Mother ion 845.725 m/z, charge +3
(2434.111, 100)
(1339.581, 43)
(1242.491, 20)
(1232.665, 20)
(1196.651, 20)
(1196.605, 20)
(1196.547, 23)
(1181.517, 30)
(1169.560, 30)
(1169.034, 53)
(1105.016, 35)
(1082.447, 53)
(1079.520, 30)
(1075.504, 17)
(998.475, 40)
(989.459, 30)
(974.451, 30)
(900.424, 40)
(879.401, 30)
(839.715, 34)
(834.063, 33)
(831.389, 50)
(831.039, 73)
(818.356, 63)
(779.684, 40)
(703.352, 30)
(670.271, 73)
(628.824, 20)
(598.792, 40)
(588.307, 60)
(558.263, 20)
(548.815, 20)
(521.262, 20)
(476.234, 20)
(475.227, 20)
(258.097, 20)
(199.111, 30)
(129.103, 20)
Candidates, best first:
#1 TPETEWRPAKPC[+57.0215]YTDDIGNER	99%
Modifications: carbamidomethylation on C12 | Elemental formula: C108H163N31O38S | Backbone bonds with an ion: 11 of 20 | Measured neutral mass: 2534.153 Da | Residues whose order the peaks leave open: E3-E5, W6-R7, P8-K10, Y13-T14, G18-R21
Fragment matches:
- 475.23: y4
- 588.31: y5
- 703.35: y6
- 818.36: y7
- 1082.45: y9
- 1242.49: y10
- 1339.58: y11
- 670.27: y11++
- 989.46: y16++
- 1169.03: y19++
- 779.68: y19+++
- 2434.11: y20
- 199.11: b2
- 900.42: b7
- 1196.61: b10
- 598.79: b10++
- 974.45: b16++
- 839.72: prec-H2O+++

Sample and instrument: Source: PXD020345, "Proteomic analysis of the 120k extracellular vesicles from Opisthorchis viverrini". Biological source: Opisthorchis viverrini. Recorded for this sample: material: 120k extracellular vesicles from adult worm excretory/secretory products; medium: RPMI 1640 with 1% glucose; extract: intravesicular cargo proteins (sonication release); fraction: gel slice 1. Cleavage enzyme: trypsin. Data acquired on TripleTOF 6600.